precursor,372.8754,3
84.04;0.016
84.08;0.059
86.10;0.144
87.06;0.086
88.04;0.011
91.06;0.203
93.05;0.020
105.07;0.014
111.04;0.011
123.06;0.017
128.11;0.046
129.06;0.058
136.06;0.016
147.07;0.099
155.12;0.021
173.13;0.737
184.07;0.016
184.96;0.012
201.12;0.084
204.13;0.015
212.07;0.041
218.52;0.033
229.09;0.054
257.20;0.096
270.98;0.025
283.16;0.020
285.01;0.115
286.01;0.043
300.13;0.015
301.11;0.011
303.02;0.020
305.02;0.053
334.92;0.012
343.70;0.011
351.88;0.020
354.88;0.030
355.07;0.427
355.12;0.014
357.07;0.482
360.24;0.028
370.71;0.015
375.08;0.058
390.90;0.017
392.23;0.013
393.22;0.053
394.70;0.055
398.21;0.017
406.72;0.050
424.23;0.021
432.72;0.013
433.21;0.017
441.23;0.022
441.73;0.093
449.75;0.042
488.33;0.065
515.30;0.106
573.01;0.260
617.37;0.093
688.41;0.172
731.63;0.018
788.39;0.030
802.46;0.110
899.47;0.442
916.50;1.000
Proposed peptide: SINNAEKRGK
Chance of being right: 0.99
Modifications: none | Theoretical neutral mass: 1115.6047 Da | Share of listed intensity explained: 55% | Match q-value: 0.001 | Species: Homo sapiens
Ions assigned: 916.50 y8, 173.13 a2, 899.47 y8-NH3, 688.41 y6, 86.10 imm. L/I, 802.46 y7, 515.30 y9++, 617.37 y5, 87.06 imm. N, 201.12 b2, 488.33 y4, 84.08 imm. K-NH3, 229.09 NN internal, 393.22 y7-NH3++, 449.75 y8-H2O++, 360.24 y3, 84.04 imm. E-H2O, 300.13 NNA internal, 204.13 y2

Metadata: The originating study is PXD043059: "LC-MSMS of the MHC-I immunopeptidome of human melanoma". Derived from Homo sapiens. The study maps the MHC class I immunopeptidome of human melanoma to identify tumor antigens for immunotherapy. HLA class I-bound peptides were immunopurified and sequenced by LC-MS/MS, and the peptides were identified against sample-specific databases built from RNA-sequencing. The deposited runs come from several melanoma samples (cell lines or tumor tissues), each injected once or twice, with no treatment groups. Recorded for this sample: extract: MHC class I immunoprecipitated peptides. No protease digestion was performed before the peptides were measured. MS/MS acquired on orbitrap.